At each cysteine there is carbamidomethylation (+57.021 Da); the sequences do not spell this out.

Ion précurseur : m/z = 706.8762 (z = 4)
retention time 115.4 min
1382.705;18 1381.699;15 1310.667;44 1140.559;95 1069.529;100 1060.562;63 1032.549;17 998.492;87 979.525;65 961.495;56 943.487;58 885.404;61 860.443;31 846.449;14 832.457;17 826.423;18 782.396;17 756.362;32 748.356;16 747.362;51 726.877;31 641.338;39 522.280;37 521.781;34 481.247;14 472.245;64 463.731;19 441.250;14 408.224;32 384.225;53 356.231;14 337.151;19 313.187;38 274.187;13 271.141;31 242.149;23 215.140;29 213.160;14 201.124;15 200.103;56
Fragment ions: 274.187 [y2 +VR] | 641.338 [y5 +TEH] | 756.362 [y6 +D] | 885.404 [y7 +E] | 998.492 [y8 +L] | 1069.529 [y9 +A] | 1140.559 [y10 +A] | 1310.667 [y12 +GL] | 1381.699 [y13 +A] | 726.877 [y14++ +A] | 826.423 [y16++ +AQ] | 747.362 [b6] | 860.443 [b7 +L] | 961.495 [b8 +T] | 481.247 [b8++] | 1060.562 [b9 +V] | 522.280 [y4-H2O] | 782.396 [y15-NH3++] | 943.487 [b8-H2O] | 472.245 [b8-H2O++] | 521.781 [b9-H2O++] | 200.103 [AQ internal] | 201.124 [TV internal] | 213.160 [VL internal] | 215.140 [LT internal] | 242.149 [AGL internal] | 271.141 [AQA internal] | 313.187 [LAQ internal] | 384.225 [LAQA internal] | 1382.705 [y13 iso1]
Best hit: TRMPFNLTVLAQAAGLAALEDTEHVR (0.99)
Modifications: none
Chemical formula: C123H202N36O38S
Explained intensity: 85%
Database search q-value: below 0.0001
Source protein: Histidinol-phosphate aminotransferase (hisC, Q1D556)
Protein positions: 250-275
Order not shown by the fragments: T1-N6, A11-Q12, G15-L16, T22-H24, V25-R26

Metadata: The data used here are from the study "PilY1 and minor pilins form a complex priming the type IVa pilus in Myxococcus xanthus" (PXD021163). The sample analysed here came from Myxococcus xanthus DK 1622. Sample conditions: strain: DK1622 derivative. Protein digestion was performed with trypsin. The measurements were made on Q Exactive.